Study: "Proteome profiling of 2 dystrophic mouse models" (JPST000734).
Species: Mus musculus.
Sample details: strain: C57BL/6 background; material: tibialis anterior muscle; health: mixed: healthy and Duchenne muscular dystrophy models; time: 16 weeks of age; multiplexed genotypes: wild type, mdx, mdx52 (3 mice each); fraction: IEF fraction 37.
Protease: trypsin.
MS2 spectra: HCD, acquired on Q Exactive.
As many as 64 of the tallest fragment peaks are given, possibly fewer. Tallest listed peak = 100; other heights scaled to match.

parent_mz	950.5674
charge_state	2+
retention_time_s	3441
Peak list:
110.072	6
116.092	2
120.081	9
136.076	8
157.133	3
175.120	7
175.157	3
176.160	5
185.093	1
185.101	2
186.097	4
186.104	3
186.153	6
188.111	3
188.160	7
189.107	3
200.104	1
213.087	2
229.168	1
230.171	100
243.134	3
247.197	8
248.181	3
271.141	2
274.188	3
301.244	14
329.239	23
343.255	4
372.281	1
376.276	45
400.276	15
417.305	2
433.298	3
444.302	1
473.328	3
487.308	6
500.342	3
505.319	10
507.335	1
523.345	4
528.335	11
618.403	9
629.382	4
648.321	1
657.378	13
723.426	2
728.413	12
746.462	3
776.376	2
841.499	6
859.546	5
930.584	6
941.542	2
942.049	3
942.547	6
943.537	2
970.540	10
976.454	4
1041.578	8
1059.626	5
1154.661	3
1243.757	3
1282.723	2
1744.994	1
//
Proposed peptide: (tmt)-VAQEALEALQLEK(tmt)
Certainty: 0.99
PTMs: a TMT 6/10/11-plex tag on the N-terminus and a TMT 6/10/11-plex tag on K13 | Calculated mass: 1899.1083 Da | Matched intensity: 73% | Bond coverage: 12 of 12 | Source protein: Protein Dok-7 (Dok7, Q18PE0) | Organism: Mus musculus | Precursor neutral mass: 1899.120 Da | Order not fixed by the main ion series: none
Annotation: {"internal-AQ": 200.10, "tag ion": 230.17, "internal-LE": 243.13, "a1": 301.24, "b1": 329.24, "a2": 372.28, "y1": 376.28, "b2": 400.28, "y2-H2O": 487.31, "a3": 500.34, "y2": 505.32, "b3": 528.34, "y3": 618.40, "a4": 629.38, "b4": 657.38, "b5": 728.41, "y4": 746.46, "b6": 841.50, "y5": 859.55, "y6": 930.58, "precursor-NH3 2+": 942.05, "a7": 942.55, "b7": 970.54, "b8": 1041.58, "y7": 1059.63, "b9": 1154.66, "y9": 1243.76, "b10": 1282.72}